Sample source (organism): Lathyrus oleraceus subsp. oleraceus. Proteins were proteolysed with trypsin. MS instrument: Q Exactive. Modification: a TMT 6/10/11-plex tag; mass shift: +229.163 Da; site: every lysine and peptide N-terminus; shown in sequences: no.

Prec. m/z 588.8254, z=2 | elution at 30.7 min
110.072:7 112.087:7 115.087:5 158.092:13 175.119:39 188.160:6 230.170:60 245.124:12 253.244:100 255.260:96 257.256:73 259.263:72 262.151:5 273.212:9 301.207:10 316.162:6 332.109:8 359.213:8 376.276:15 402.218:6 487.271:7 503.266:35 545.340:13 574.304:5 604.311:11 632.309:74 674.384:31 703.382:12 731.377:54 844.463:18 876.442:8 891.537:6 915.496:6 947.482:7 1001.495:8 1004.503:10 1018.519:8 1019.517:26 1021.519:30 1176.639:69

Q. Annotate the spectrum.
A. {"112.087": "immonium R-NH3", "158.092": "y1-NH3", "175.119": "y1", "230.170": "intact tag", "245.124": "y2-NH3", "262.151": "y2", "273.212": "a1", "301.207": "b1", "316.162": "y3-NH3", "332.109": "internal-SDE", "503.266": "b3", "545.340": "y5", "604.311": "a4", "632.309": "b4", "674.384": "y6", "703.382": "a5", "731.377": "b5", "844.463": "b6", "876.442": "y8", "915.496": "b7", "1176.639": "precursor"}

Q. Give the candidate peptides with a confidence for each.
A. ASDEVLASR 99%

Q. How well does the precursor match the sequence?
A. The m/z should be 588.8247 in theory, so the error is +1.1 ppm.

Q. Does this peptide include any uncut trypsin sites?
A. No missed sites.

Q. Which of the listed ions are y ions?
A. y1, y2, y5, y6 and y8.

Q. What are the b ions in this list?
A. b1, b3, b4, b5, b6 and b7.